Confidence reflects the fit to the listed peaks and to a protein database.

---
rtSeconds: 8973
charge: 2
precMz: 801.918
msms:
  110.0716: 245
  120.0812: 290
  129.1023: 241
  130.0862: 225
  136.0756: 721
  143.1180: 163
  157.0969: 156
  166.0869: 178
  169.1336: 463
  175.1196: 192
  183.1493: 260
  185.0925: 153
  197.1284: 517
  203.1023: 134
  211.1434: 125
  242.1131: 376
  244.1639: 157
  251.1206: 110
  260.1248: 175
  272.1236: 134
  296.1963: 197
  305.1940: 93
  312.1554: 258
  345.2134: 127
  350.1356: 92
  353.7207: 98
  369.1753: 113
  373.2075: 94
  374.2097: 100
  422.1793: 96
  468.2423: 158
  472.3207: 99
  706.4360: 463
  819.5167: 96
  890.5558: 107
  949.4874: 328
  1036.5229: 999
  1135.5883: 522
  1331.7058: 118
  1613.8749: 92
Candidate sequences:
- GVDPVVSFPVALSC(+57.02)R | confident, 99%
Mods: carbamidomethylation on C14
Elemental formula: C71H115N19O21S
Monoisotopic mass: 1601.8236 Da
Share of listed intensity explained: 41%
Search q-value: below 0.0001
Protein: Lutropin subunit beta (LHB, P01229)
Neutral mass: 1601.821 Da
Interpreted peaks: immonium F (120.0812), a2 (129.1023), b2 (157.0969), y1 (175.1196), b3 (272.1236), int(PVV) (296.1963), int(VDP) (312.1554), b4 (369.1753), y3 (422.1793), b5 (468.2423), y8 (949.4874), y9 (1036.5229), y10 (1135.5883), y12 (1331.7058)
Probably co-isolated: TTGIVM(+15.99)DSGDGVTHTVPIYEGYALPHAILR (4+), giving b2 (203.1023), b3 (260.1248), b4 (373.2075), y4 (472.3207), y6 (706.4360), y7 (819.5167), y8 (890.5558)

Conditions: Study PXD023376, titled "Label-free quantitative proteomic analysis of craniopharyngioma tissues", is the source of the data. Source species: Homo sapiens. Conditions of this sample: material: tumor tissue; clinical group: adamantinomatous craniopharyngioma. Enzyme: trypsin. Fragmentation: HCD; instrument: Q Exactive Plus.